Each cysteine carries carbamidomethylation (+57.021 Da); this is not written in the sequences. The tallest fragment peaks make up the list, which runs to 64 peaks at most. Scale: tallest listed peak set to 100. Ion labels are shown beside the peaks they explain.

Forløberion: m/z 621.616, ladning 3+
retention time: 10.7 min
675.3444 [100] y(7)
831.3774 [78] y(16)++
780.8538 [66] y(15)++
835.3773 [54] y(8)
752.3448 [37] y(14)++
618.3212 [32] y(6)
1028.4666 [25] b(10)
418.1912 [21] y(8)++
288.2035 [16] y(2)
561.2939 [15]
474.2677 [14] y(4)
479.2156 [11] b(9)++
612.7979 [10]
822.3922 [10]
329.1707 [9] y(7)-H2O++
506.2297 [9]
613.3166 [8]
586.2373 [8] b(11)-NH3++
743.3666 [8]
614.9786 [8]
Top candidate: SNTGPRPCSACGGSGELR (0.99)
Modifications: only the fixed ones
Calculated monoisotopic mass: 1861.8159 Da
Observed mass: 1861.826 Da

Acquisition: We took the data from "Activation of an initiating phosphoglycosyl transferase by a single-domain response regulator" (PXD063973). Material from Myxococcus xanthus DK 1622 was analysed. Recorded for this sample: strain: DK1622 background; material: cells. Peptides were generated by digestion with trypsin. Data were collected with HCD fragmentation on Orbitrap Exploris 480.